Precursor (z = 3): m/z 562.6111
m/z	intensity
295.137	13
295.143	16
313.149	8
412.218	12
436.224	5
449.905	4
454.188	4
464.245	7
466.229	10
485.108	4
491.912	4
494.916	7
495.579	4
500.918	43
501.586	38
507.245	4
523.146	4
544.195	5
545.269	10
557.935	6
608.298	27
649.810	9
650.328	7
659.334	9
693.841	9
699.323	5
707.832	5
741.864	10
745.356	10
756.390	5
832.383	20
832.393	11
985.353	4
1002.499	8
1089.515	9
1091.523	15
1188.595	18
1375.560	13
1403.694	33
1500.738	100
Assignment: GQPSQVSAVSHGSSTTR
Conf.: 0.99
PTMs: none
Formula: C67H112N24O27
Matched intensity: 62%
Bond coverage: 10 of 16
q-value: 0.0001
Source protein: Zinc metalloprotease (CCNA_02914, A0A0H3CAA6)
Protein positions: 513-529
Annotation:
QPS internal: 313.149
PSQV internal: 412.218
y4: 464.245
y9^2+: 466.229
y15^3+: 500.918
y11^2+: 545.269
y6: 608.298
y13-17^2+: 650.328
y14-17^2+: 693.841
y15-18^2+: 741.864
y7: 745.356
y8: 832.393
y10: 1002.499
y11: 1089.515
y12: 1188.595
y14: 1403.694
y15: 1500.738

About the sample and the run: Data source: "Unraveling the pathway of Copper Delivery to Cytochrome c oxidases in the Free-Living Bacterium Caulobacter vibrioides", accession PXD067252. Source species: Caulobacter vibrioides NA1000. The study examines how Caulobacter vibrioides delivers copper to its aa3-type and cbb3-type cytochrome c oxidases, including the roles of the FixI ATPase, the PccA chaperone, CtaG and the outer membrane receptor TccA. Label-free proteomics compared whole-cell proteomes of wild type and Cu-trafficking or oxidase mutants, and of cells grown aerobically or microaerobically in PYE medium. Sample conditions: strain: NA1000; material: whole cells. Enzymatic digestion was performed using trypsin. The spectra were recorded on timsTOF Pro.